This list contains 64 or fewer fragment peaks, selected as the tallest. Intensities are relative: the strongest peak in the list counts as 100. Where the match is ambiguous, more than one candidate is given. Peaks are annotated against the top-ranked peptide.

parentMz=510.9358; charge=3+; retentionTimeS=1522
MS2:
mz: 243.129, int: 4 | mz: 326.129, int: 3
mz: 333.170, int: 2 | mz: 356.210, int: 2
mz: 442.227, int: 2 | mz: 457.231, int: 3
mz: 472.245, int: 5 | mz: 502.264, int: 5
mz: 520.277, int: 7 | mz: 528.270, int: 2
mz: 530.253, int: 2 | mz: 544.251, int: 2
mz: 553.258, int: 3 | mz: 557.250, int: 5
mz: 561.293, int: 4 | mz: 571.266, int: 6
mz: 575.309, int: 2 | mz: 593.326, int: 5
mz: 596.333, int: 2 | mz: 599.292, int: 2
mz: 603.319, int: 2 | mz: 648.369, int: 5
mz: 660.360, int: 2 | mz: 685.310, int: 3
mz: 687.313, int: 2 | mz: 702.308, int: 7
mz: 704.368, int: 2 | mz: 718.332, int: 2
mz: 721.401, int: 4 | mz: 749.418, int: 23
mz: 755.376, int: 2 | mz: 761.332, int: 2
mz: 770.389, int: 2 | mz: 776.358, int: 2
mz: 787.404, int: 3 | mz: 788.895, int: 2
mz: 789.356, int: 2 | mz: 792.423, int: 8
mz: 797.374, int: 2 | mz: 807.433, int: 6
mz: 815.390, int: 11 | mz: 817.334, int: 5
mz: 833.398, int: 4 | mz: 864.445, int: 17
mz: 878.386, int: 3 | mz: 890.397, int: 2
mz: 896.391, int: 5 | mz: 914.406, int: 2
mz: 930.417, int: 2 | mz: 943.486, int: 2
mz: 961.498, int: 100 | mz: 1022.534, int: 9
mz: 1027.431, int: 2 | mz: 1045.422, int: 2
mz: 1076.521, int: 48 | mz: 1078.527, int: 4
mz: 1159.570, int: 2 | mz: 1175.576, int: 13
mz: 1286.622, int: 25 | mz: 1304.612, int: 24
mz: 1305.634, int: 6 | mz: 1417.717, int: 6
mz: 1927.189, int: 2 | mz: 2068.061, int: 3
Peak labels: 520.277 is y(4), 648.369 is y(5) +K, 749.418 is y(6) +T, 864.445 is y(7) +D, 961.498 is y(8) +P, 1076.521 is y(9) +D, 1175.576 is y(10) +V, 1417.717 is y(12) +IE, 356.210 is b(3) +IIE, 502.264 is y(4)-H2O, 943.486 is y(8)-H2O, 472.245 is y(8)-H2O++, 530.253 is y(9)-NH3++, 1286.622 is y(11)-H2O, 243.129 is internal IE, 442.227 is internal PDTK, 457.231 is internal IEVD, 571.266 is internal PDTKE, 702.308 is internal PDTKEM
Peptide call: IIEVDPDTKEMLK
Probability correct: 0.99
Modifications: none
Molecular formula: C67H115N15O23S
Monoisotopic mass: 1529.8011 Da
Matched intensity: 63%
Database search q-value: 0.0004
Precursor neutral mass: 1529.786 Da
Order taken from the database: I2-E3, E10-K13

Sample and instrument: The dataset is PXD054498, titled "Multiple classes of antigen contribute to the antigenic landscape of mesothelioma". The sample was obtained from Homo sapiens. The sample: material: pleural effusion cells; clinical group: epithelioid malignant pleural mesothelioma; extract: HLA class I peptides (W6/32 immunoprecipitation). There was no protease digestion in this experiment. The measurements were made on Bruker Daltonics timsTOF series.